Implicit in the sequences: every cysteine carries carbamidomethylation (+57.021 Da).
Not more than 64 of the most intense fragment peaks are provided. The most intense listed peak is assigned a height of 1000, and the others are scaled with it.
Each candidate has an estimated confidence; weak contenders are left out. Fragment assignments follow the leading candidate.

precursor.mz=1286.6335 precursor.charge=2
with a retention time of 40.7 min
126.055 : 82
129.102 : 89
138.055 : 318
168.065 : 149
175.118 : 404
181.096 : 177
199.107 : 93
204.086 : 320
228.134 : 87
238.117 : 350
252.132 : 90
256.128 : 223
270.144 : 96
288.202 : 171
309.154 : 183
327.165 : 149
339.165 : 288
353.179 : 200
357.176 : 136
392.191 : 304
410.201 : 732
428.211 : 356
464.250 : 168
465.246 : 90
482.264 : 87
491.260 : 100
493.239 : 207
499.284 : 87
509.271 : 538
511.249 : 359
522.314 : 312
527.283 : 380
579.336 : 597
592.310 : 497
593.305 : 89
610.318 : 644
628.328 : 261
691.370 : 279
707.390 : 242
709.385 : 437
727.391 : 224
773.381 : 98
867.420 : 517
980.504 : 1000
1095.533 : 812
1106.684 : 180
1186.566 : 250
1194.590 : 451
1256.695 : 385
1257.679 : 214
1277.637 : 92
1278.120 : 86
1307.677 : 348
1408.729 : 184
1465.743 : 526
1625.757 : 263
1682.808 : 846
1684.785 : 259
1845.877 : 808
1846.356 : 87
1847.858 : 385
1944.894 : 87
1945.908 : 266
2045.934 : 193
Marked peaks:
175.12: y1 +R
288.20: y2 +L
522.31: y4 +PH
579.34: y5 +G
707.39: y6 +Q
867.42: y7 +C
980.50: y8 +L
1095.53: y9 +D
1194.59: y10 +V
1307.68: y11 +L
1408.73: y12 +T
1465.74: y13 +G
1625.76: y14 +C
1682.81: y15 +G
1845.88: y16 +Y
1944.89: y17 +V
1186.57: y22++
527.28: b6
628.33: b7 +T
727.39: b8 +V
509.27: b6-H2O
610.32: b7-H2O
709.39: b8-H2O
1847.86: b18-H2O
499.28: a6
1277.64: precursor-H2O++
1278.12: precursor-NH3++
181.10: int(PT-H2O)
199.11: int(PT)
238.12: int(TGP-H2O)
252.13: int(PTA-H2O)
256.13: int(TGP)
270.14: int(PTA)
327.17: int(GPTA)
357.18: int(TGPT)
Potential peptides:
1) VTGPTATVYGCGTLVDLCQGPHLR	almost certain
PTMs: only the fixed ones
Chemical formula: C110H178N32O35S2
Theoretical neutral mass: 2571.2574 Da
Mass error: -1.9 ppm
Explained intensity: 65%
Bond coverage: 18 of 23
Observed mass: 2571.252 Da
Residues the ladder does not order: V1-T2, G3-A6, P21-H22

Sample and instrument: The biological source of the sample is Homo sapiens. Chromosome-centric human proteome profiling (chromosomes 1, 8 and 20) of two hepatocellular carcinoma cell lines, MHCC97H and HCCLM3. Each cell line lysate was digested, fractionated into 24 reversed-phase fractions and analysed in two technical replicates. Conditions of this sample: run type: fraction series; strain: MHCC97H; material: cells; health: hepatocellular carcinoma; method: Q Exactive, data-dependent LC-MS/MS. Fragmentation: HCD.